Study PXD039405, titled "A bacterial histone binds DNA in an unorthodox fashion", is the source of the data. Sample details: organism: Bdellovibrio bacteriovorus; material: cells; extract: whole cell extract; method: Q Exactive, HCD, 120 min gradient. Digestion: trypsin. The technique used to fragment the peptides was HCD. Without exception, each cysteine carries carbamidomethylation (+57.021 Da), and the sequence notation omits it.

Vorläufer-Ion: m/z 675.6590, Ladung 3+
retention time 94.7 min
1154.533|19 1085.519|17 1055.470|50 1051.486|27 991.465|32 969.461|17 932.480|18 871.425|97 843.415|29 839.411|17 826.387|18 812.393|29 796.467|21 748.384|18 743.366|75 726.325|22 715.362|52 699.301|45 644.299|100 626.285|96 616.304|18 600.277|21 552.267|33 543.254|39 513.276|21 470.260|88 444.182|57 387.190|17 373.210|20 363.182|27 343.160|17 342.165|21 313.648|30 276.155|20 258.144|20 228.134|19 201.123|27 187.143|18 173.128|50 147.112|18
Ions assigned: 147.112 = y1 +K, 276.155 = y2 +E, 552.267 = y4 +FE, 699.301 = y5 +M(+15.99), 812.393 = y6 +I, 1055.470 = y8 +DQ, 1154.533 = y9 +V, 444.182 = b4, 543.254 = b5 +V, 644.299 = b6 +T, 743.366 = b7 +V, 871.425 = b8 +Q, 1085.519 = b10 +VD, 258.144 = y2-H2O, 387.190 = y3-H2O, 748.384 = y6-CH4SO, 991.465 = y8-CH4SO, 626.285 = b6-H2O, 313.648 = b6-H2O^2, 363.182 = b7-H2O^2, 616.304 = a6, 173.128 = int(VT-CO), 201.123 = int(VT), 228.134 = int(VQ), 343.160 = int(QVD)
Likeliest peptide: RGDDVTVQVDQIM(+15.99)FEEK
Assignment confidence: 99%
Chemical formula: C85H137N23O32S
Calculated monoisotopic mass: 2023.9521 Da
Explained intensity: 70%
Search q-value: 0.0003
Protein match: 30S ribosomal protein S1 (B9G79_12765, A0A1Z3NA98)
Position in protein: 342-358
Order not shown by the fragments: R1-D4, F14-E15